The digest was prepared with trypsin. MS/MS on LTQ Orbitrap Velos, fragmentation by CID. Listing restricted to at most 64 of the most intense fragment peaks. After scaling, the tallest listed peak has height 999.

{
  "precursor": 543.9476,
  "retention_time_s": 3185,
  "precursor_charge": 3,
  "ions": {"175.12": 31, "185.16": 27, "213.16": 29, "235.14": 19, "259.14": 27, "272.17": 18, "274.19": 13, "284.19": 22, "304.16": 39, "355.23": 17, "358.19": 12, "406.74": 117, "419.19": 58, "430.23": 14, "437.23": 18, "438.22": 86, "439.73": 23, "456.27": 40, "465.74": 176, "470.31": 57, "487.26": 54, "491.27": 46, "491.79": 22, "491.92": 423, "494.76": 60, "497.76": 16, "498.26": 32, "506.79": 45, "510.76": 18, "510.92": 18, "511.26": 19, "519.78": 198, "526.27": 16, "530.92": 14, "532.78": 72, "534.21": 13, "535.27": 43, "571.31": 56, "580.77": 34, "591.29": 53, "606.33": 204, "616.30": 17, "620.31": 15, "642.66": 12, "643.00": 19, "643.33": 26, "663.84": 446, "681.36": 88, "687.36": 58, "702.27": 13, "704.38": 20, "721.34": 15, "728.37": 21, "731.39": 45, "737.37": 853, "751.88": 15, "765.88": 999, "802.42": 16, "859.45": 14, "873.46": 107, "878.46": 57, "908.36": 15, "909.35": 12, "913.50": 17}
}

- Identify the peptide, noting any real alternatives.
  {"VGFDDNAVGRQ[+0.9840]PVVR": "95%"}

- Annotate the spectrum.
  y1 = 175.12, y2 = 274.19, b3 = 304.16, y7++ = 406.74, b4 = 419.19, y8++ = 456.27, y4 = 470.31, y9++ = 491.79, y13+++ = 491.92, y14+++ = 510.92, b11++ = 580.77, y11++ = 606.33, y12++ = 663.84, b7-NH3 = 702.27, y13++ = 737.37, y14++ = 765.88